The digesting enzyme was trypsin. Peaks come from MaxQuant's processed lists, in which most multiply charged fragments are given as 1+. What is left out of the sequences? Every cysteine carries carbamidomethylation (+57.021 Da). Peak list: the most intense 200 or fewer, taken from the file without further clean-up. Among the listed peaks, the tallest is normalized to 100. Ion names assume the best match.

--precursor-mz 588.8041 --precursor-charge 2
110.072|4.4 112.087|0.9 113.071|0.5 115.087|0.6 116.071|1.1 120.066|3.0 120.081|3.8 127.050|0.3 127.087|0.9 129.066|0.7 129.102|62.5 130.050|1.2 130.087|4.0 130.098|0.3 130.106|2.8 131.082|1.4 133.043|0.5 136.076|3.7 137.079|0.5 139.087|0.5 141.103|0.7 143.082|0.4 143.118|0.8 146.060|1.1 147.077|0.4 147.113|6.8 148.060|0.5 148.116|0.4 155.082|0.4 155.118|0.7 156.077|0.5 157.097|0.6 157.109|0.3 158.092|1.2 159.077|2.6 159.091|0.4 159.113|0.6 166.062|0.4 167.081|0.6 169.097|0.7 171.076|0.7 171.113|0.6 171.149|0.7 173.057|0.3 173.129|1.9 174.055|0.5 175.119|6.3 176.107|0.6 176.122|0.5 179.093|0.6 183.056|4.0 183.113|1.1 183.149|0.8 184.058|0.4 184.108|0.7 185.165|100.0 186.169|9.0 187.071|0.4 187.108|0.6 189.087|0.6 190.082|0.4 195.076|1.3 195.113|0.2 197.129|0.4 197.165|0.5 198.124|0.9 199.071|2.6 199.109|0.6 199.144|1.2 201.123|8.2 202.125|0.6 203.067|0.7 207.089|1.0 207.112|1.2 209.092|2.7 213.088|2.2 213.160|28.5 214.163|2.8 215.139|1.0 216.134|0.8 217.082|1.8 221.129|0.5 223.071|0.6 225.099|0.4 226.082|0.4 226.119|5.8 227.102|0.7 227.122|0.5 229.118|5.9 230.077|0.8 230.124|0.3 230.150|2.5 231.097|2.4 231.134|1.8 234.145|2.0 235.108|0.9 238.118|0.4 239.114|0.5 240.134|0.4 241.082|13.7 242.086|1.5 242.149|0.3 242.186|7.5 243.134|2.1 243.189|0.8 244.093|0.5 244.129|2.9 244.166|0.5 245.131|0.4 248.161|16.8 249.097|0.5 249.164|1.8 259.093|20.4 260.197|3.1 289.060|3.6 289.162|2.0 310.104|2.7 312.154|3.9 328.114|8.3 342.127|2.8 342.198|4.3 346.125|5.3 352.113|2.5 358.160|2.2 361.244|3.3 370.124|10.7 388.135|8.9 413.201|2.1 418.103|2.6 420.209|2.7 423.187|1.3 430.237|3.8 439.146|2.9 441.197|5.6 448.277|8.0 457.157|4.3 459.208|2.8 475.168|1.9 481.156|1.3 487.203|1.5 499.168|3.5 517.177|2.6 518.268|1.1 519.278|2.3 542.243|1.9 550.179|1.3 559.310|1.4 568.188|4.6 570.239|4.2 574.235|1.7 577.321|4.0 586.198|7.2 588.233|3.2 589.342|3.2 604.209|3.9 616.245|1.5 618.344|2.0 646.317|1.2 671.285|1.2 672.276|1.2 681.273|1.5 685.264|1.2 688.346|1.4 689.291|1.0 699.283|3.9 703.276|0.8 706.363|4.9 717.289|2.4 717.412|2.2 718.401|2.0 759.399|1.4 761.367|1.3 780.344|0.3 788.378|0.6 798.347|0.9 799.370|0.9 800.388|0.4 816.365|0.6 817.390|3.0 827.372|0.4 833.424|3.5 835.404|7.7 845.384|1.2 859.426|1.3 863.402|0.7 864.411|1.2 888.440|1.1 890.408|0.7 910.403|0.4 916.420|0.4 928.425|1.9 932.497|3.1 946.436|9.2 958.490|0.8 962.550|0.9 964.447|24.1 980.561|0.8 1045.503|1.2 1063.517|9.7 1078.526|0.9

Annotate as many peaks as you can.
m/z 120.066: y1
m/z 248.161: y2
m/z 361.244: y3
m/z 448.277: y4
m/z 577.321: y5
m/z 289.162: y5++
m/z 706.363: y6
m/z 835.404: y7
m/z 964.447: y8
m/z 1063.517: y9
m/z 213.160: b2
m/z 816.365: b7
m/z 230.150: y2-H2O
m/z 231.134: y2-NH3
m/z 559.310: y5-H2O
m/z 688.346: y6-H2O
m/z 817.390: y7-H2O
m/z 946.436: y8-H2O
m/z 1045.503: y9-H2O
m/z 798.347: b7-H2O
m/z 185.165: a2
m/z 173.129: internal SL-CO
m/z 183.113: internal SL-H2O
m/z 189.087: internal ES-CO
m/z 199.071: internal ES-H2O
m/z 201.123: internal SL
m/z 217.082: internal ES
m/z 229.118: internal VE
m/z 231.097: internal EE-CO
m/z 241.082: internal EE-H2O
m/z 242.186: internal LK
m/z 259.093: internal EE
m/z 328.114: internal EES-H2O
m/z 346.125: internal EES
m/z 358.160: internal VEE
m/z 370.124: internal EEE-H2O
m/z 388.135: internal EEE
m/z 459.208: internal EESL
m/z 475.168: internal EEES
m/z 487.203: internal VEEE
m/z 517.177: internal EEEE
m/z 186.169: a2 isotope
m/z 202.125: internal SL isotope
m/z 214.163: b2 isotope
m/z 230.124: internal VE isotope
m/z 242.086: internal EE-H2O isotope
m/z 243.189: internal LK isotope
m/z 249.164: y2 isotope

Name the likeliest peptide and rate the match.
{"IVEEEESLKT": "high"}

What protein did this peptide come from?
DNA 5'-3' helicase (LOC118274952, A0A9R0ENX7, Spodoptera frugiperda), residues 977 to 986 (shared; other genes: 1).

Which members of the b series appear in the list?
b2 and b7.